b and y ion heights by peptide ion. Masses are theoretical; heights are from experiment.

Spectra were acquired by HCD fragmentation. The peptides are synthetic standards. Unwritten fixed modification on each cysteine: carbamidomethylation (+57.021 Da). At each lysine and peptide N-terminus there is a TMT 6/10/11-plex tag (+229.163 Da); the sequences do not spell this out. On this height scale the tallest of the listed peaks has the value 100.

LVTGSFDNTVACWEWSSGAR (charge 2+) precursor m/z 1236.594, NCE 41
175.119;18 = y1+
246.156;2 = y2+
303.178;5 = y3+
343.254;100 = b1+
390.210;8 = y4+
442.323;40 = b2+
477.242;11 = y5+
543.370;16 = b3+
600.392;9 = b4+
663.321;24 = y6+
687.424;12 = b5+
792.363;6 = y7+
834.492;3 = b6+
949.519;12 = b7+
978.443;5 = y8+
1063.562;6 = b8+
1138.474;4 = y9+
1164.610;5 = b9+
1209.511;5 = y10+
1523.670;3 = y13+

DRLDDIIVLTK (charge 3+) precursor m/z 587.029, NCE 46
251.153;8 = b2++
345.197;5 = b1+
365.208;33 = b4++
376.276;18 = y1+
422.722;100 = b5++
477.323;26 = y2+
479.264;11 = b6++
501.298;2 = b2+
535.806;7 = b7++
585.340;2 = b8++
590.407;19 = y3+
689.476;10 = y4+
729.409;6 = b4+
802.560;2 = y5+
844.436;29 = b5+
957.520;7 = b6+
1070.604;4 = b7+

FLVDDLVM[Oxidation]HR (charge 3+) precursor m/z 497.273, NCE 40
175.119;48 = y1+
279.644;6 = y4++
312.178;20 = y2+
377.239;66 = b1+
459.213;30 = y3+
490.323;100 = b2+
558.282;27 = y4+
589.391;27 = b3+
671.366;5 = y5+
704.418;37 = b4+
786.393;6 = y6+
819.445;92 = b5+
932.529;5 = b6+